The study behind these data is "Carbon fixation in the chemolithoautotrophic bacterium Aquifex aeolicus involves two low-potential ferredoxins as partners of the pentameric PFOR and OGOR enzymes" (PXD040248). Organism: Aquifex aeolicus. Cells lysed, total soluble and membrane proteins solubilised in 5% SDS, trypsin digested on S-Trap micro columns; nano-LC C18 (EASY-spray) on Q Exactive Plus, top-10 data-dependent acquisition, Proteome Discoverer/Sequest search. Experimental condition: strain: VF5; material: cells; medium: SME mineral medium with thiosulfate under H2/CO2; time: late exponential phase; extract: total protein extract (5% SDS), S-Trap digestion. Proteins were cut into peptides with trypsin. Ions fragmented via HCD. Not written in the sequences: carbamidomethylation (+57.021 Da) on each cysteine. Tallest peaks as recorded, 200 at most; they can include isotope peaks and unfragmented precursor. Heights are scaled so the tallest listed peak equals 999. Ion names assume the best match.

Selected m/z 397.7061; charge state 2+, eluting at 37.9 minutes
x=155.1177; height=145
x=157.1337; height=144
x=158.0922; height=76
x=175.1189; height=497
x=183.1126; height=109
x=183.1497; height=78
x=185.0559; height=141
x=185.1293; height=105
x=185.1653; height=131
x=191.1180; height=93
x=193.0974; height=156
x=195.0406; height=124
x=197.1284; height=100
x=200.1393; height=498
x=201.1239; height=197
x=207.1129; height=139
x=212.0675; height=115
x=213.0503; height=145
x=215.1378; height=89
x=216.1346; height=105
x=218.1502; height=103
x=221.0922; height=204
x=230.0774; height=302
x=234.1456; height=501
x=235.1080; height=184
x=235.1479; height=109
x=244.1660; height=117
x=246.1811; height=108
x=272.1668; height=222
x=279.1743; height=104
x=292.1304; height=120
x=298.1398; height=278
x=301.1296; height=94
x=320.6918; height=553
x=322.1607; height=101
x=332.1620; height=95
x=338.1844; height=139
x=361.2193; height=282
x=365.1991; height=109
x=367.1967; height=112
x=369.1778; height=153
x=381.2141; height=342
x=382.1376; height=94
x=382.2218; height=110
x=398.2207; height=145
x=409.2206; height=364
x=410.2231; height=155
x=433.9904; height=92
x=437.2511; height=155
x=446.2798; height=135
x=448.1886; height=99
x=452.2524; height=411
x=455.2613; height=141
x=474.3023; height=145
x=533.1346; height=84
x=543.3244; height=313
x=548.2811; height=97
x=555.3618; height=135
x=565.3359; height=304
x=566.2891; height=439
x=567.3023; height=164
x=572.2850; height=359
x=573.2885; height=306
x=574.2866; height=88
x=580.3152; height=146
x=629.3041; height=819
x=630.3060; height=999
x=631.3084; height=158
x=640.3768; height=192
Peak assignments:
234.1456 → y2
381.2141 → y3
452.2524 → y4
565.3359 → y5
230.0774 → b2
216.1346 → y2-H2O
212.0675 → b2-H2O
213.0503 → b2-NH3
235.1479 → y2 isotope
Best match: DNLAFSK
Posterior probability: 98%
Next best: none
PTMs: none; Chemical formula: C35H55N9O12; Intensity explained: 16%; Cleavages seen: 4 of 6; Neutral mass: 793.398 Da